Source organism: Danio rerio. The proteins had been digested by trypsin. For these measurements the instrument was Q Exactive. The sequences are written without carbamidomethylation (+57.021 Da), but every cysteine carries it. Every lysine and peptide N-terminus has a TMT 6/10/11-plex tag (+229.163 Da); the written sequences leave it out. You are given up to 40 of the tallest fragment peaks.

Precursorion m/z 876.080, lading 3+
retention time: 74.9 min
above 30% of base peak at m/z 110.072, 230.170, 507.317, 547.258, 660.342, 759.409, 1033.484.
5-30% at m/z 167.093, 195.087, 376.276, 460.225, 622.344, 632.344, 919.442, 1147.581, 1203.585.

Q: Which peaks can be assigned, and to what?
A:
* 110.07 = immonium H
* 167.09 = internal GH-CO
* 195.09 = internal GH
* 230.17 = cleaved tag
* 376.28 = y1
* 460.23 = b2
* 507.32 = y2
* 547.26 = b3
* 622.34 = y3
* 632.34 = a4
* 660.34 = b4
* 759.41 = b5
* 919.44 = b6
* 1033.48 = b7
* 1203.59 = b9

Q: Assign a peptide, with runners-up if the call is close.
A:
1) DDSIVCNIGHFDCEIDMK [99%]

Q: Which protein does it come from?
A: adenosylhomocysteinase (ahcy, Q803T5), residues 293 to 310.

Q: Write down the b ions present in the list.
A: b2, b3, b4, b5, b6, b7 and b9.

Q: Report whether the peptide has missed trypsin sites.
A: No missed sites.